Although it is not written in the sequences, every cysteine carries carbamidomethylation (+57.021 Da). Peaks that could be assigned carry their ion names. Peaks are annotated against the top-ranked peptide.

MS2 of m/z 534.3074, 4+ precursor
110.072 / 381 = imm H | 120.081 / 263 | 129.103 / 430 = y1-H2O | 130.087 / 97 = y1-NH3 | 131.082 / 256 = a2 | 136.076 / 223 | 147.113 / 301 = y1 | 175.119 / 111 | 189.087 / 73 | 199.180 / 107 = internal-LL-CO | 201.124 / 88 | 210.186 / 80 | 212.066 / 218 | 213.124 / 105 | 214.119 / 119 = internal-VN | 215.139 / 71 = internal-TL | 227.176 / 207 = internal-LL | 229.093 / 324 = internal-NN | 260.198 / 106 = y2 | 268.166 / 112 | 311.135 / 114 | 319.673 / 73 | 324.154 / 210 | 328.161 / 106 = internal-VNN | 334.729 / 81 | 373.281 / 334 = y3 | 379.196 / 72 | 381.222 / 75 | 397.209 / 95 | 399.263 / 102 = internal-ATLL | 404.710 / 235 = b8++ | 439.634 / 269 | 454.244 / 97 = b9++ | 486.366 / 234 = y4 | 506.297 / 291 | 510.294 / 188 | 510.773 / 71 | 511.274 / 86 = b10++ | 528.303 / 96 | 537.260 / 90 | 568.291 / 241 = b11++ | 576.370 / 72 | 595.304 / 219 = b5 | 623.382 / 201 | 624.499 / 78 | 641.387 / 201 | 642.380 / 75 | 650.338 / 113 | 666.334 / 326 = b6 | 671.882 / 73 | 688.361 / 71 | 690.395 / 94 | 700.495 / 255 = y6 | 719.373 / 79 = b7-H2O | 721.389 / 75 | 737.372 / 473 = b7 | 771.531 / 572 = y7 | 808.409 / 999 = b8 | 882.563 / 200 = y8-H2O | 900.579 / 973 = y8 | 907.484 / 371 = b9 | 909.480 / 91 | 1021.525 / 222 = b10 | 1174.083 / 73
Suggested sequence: SALHWAAAVNNVEATLLLLK - 99%
Chemical formula: C98H160N26O27; Theoretical neutral mass: 2133.1946 Da; Error: +2.7 ppm; Share of listed intensity explained: 67%; Backbone bonds with an ion: 14 of 19; Protein: Neurogenic locus notch homolog protein 2 (NOTCH2, Q04721); Residues: 1979-1998; Protein's organism: Homo sapiens; Neutral mass: 2133.200 Da; Order not shown by the fragments: S1-W5, T15-L16

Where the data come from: Species sampled: Homo sapiens. The sample was digested using trypsin. Fragmentation used: HCD.